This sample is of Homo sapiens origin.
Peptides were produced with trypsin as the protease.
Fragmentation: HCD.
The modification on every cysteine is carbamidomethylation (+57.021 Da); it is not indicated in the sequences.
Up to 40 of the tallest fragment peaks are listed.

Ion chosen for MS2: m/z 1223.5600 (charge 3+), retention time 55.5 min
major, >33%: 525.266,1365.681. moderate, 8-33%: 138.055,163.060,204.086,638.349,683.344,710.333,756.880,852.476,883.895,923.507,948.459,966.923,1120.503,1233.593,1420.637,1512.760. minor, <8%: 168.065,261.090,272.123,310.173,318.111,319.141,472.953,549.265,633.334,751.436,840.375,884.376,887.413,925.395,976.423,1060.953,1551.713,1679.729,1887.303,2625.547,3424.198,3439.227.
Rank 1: PVAHIDWEGDLGEMESTTTSFPN(+0.98)ETATIISQYK, probability 0.90
Elemental formula: C161H242N38O58S
Share of listed intensity explained: 68%
Species: Homo sapiens
Peak labels:
  261.09 int(EM)
  310.17 y2
  318.11 int(GEM)
  525.27 y4
  633.33 b6
  638.35 y5
  683.34 y12 2+
  710.33 b13 2+
  751.44 y6
  756.88 y13 2+
  840.38 b15 2+
  852.48 y7
  883.90 b16 2+
  923.51 y8
  925.40 b17-H2O 2+
  948.46 b8
  1120.50 b10
  1233.59 b11
  1365.68 y12
  1512.76 y13
  1679.73 b15